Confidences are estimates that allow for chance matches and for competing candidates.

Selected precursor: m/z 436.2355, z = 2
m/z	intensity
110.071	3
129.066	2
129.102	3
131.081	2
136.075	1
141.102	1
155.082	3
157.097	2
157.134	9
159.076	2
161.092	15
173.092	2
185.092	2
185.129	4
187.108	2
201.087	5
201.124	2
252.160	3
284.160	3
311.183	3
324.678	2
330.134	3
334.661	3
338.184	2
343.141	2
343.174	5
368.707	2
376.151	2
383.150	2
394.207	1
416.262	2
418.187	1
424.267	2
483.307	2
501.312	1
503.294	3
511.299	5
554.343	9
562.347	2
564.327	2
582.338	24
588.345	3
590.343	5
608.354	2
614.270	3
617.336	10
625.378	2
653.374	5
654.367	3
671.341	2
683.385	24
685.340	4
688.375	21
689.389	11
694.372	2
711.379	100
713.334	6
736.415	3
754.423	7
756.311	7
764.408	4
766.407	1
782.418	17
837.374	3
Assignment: GPRLSAEAA
Confidence: 99%
Mass error: +0.6 ppm
Cleavages seen: 7 of 8
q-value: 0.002
Protein: DNA replication licensing factor MCM5 (MCM5, P33992)
Location: 571-579
Taxon: Homo sapiens
Neutral mass: 870.456 Da
Residues the ladder does not order: G1-P2
Fragment ions: SA-CO internal 131.081, b2 155.082, SA internal 159.076, y2 161.092, AE-CO internal 173.092, AE internal 201.087, LS internal 201.124, b3 311.183, b4 424.267, a5 483.307, b5 511.299, a6 554.343, b6-H2O 564.327, b6 582.338, a7 683.385, b7 711.379, a8 754.423, b8-H2O 764.408, b8 782.418

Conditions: Sample organism: Homo sapiens. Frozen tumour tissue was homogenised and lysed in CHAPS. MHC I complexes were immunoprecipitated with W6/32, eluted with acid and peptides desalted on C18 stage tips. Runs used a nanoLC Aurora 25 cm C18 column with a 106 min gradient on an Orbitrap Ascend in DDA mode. Conditions of this sample: material: primary tumor tissue (large intestine); clinical group: mucinous adenocarcinoma; extract: HLA class I peptides (W6/32 immunoprecipitation). Note that the peptides were measured with no protease digestion. Spectra were acquired on Orbitrap Ascend.